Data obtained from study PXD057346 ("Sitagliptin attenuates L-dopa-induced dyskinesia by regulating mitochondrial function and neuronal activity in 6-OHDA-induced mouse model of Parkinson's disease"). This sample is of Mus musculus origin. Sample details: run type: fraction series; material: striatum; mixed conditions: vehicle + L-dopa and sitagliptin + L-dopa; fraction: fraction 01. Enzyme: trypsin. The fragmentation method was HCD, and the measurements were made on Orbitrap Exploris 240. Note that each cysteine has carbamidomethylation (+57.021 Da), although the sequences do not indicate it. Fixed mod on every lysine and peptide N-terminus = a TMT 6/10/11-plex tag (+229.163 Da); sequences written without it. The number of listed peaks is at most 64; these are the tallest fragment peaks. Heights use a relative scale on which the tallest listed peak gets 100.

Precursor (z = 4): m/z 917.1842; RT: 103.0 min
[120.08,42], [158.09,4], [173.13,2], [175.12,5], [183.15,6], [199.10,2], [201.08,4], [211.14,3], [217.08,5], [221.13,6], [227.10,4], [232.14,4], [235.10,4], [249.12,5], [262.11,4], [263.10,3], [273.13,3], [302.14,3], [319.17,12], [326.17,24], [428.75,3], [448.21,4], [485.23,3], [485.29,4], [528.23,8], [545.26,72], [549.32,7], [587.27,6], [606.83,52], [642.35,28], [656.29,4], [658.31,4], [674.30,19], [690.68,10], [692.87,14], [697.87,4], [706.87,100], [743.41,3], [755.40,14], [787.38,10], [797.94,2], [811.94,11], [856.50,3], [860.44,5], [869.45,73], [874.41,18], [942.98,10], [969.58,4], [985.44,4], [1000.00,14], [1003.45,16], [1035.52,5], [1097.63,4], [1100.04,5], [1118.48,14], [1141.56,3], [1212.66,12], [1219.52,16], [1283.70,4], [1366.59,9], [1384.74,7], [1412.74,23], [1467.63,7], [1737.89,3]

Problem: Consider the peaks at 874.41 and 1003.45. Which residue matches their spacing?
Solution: The match is glutamate (E): gap 129.04, residue mass 129.04.

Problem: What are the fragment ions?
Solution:
| m/z | ion |
|---|---|
| 120.08 | immonium F |
| 158.09 | y1-NH3 |
| 175.12 | y1 |
| 183.15 | int(PL-CO) |
| 199.10 | int(EP-CO) |
| 201.08 | int(AE) |
| 211.14 | int(PL) |
| 217.08 | int(TD) |
| 221.13 | int(TF-CO) |
| 227.10 | int(EP) |
| 232.14 | y2 |
| 235.10 | int(DF-CO) |
| 249.12 | int(TF) |
| 262.11 | int(FN) |
| 263.10 | int(DF) |
| 273.13 | y5++ |
| 302.14 | y3-NH3 |
| 319.17 | y3 |
| 326.17 | int(PLD) |
| 428.75 | b5++ |
| 448.21 | y4 |
| 485.29 | b6++ |
| 528.23 | y5-NH3 |
| 545.26 | y5 |
| 549.32 | b7++ |
| 587.27 | int(PLDFN) |
| 606.83 | b8++ |
| 642.35 | b9++ |
| 656.29 | y6-H2O |
| 658.31 | int(PLDFNA) |
| 674.30 | y6 |
| 697.87 | b10-H2O++ |
| 706.87 | b10++ |
| 743.41 | b4 |
| 755.40 | b11++ |
| 787.38 | y7 |
| 811.94 | b12++ |
| 856.50 | b5 |
| 860.44 | b13-H2O++ |
| 869.45 | b13++ |
| 874.41 | y8 |
| 942.98 | b14++ |
| 969.58 | b6 |
| 985.44 | y9-H2O |
| 1000.00 | b15++ |
| 1003.45 | y9 |
| 1035.52 | b16++ |
| 1097.63 | b7 |
| 1100.04 | b17++ |
| 1118.48 | y10 |
| 1141.56 | b18-H2O++ |
| 1212.66 | b8 |
| 1219.52 | y11 |
| 1283.70 | b9 |
| 1366.59 | y12 |
| 1384.74 | a10 |
| 1412.74 | b10 |
| 1467.63 | y13 |
| 1737.89 | b13 |

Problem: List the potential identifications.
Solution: DRIELLQDAEPLDFNAETFTDESLEPESGR (0.99)

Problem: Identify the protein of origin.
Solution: G-protein coupled receptor-associated protein LMBRD2 (Lmbrd2, Q8C561), residues 646 to 675.

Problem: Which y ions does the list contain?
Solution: y1, y2, y3, y4, y5, y6, y7, y8, y9, y10, y11, y12 and y13.

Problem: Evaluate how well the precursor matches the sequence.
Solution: Expected m/z 917.1969; deviation -13.8 ppm.